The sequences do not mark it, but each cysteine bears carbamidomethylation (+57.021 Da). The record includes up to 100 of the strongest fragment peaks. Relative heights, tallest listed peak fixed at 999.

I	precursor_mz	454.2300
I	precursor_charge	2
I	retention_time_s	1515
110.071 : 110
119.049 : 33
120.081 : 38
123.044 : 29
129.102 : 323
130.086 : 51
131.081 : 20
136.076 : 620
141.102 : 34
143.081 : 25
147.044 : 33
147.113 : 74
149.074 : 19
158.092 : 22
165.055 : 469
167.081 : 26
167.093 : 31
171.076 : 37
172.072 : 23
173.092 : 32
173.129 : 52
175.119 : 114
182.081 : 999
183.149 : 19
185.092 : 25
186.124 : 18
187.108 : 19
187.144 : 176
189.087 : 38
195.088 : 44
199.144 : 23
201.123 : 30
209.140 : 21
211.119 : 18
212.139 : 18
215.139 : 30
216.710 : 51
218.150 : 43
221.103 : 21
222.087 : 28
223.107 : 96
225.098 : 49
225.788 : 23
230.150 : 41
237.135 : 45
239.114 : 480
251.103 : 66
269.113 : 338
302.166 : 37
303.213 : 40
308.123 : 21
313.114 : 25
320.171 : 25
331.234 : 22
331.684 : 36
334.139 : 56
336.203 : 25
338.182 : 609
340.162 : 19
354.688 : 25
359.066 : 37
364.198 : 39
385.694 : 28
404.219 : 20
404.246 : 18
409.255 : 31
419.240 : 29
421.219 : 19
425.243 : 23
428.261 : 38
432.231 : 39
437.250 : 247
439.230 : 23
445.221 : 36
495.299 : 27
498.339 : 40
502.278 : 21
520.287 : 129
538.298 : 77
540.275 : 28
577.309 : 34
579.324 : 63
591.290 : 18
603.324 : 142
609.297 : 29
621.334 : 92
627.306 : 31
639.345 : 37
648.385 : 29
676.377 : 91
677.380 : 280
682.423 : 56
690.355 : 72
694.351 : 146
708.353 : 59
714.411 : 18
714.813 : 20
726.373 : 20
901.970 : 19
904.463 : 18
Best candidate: THVVTTSY, 99%
Modified residues: none
Formula: C40H62N10O14
Mass error: +0.8 ppm
Explained intensity: 52%
Bond coverage: 6 of 7
Protein match: Saccharopine dehydrogenase (A0A0F7SZ29)
Neutral mass: 906.445 Da
Order not fixed by the main ion series: T1-H2
Interpreted peaks:
imm(H) 110.071
imm(Y) 136.076
internal-TS-18 171.076
internal-VT-28 173.129
y_1 182.081
internal-TS 189.087
internal-VV 199.144
internal-VT 201.123
internal-HV-28 209.140
a_2 211.119
b_2-18 221.103
internal-HV 237.135
b_2 239.114
y_2-18 251.103
y_2 269.113
internal-HVV 336.203
b_3 338.182
b_7-18^2 354.688
a_4 409.255
b_4-18 419.240
b_4 437.250
precursor-18^2 445.221
b_5-18 520.287
b_5 538.298
b_6-18 621.334
b_6 639.345
b_7 726.373

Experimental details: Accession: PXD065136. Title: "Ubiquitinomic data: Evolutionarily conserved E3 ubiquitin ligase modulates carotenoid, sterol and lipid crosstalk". The material is from Phaffia rhodozyma. Sample details: strain: CBS 6938; material: cells; time: 12 h culture; extract: K-ε-GG ubiquitin remnant peptide enrichment. Digestion was done with trypsin. Instrument and fragmentation method: Q Exactive HF-X, HCD.